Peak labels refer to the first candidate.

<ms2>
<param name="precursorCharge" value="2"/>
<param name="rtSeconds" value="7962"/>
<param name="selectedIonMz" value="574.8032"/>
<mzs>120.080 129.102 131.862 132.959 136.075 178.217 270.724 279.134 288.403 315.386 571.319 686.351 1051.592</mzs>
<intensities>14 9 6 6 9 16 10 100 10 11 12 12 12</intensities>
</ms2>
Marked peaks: 279.134 y2, 686.351 b6, 136.075 immonium Y
Assignment: IEVVNMLAPY
Estimated confidence: 60%

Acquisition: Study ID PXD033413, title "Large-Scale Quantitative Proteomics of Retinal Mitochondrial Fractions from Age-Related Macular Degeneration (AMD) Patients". Sample: Homo sapiens. Conditions of this sample: material: retinal pigment epithelium, organelle-enriched fraction; clinical group: early AMD (Minnesota Grading System stage 2). The peptides come from proteins digested with trypsin. Instrument used: Orbitrap Fusion Lumos.